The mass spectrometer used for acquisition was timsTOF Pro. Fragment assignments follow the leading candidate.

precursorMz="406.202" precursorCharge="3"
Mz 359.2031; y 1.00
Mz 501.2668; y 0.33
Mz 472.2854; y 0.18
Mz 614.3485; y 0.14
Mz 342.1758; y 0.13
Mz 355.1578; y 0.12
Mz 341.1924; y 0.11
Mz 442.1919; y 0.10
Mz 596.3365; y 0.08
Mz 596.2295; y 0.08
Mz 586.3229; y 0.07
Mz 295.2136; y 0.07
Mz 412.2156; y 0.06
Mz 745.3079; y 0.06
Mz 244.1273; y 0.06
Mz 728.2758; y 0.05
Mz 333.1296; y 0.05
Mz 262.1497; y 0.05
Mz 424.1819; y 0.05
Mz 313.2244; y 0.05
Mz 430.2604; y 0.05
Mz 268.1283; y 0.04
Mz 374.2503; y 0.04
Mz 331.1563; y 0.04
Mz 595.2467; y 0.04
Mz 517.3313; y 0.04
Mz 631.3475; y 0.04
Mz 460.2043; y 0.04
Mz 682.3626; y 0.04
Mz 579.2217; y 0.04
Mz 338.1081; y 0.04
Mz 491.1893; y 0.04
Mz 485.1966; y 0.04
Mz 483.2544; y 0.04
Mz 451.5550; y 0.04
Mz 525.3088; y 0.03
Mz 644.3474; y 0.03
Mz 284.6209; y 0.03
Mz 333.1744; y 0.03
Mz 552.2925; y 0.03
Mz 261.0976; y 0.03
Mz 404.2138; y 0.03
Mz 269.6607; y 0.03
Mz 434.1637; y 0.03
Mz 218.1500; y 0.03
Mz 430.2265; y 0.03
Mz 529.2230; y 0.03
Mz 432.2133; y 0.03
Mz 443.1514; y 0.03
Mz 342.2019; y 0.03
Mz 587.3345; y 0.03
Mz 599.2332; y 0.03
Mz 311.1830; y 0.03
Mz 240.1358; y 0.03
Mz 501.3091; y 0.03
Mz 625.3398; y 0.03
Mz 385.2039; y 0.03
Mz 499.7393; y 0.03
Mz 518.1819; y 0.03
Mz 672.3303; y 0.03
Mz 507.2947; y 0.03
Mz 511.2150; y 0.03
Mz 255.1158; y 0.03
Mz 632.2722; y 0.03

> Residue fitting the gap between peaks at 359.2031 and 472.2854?
The two peaks differ by 113.0823; this matches leucine or isoleucine (L/I), residue mass 113.0841.

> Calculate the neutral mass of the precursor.
Subtract 1.00728 from the m/z and multiply the result by 3: 1215.584 Da.

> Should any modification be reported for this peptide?
No modifications to list.

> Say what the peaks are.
{"y(2)": 262.15, "y(3)": 359.20, "y(4)": 472.29, "y(5)": 586.32, "b(4)": 460.20, "b(7)": 745.31, "y(3)-H2O": 341.19, "y(3)-NH3": 342.18, "y(6)-H2O": 625.34, "b(2)-H2O": 240.14, "b(3)-H2O": 355.16, "b(4)-H2O": 442.19, "b(7)-NH3": 728.28, "int. KD": 244.13, "int. NLPS": 412.22}

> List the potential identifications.
EKDSNGNLPSR (0.99)

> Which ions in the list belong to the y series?
y2, y3, y4 and y5.

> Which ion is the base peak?
m/z: 359.2031 | Ion: y(3) | Description: the last 3 residues (PSR), charge 1+

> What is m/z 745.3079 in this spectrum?
The peak at m/z 745.3079 is b(7): the first 7 residues (EKDSNGN), charge 1+.

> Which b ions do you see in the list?
b4 and b7.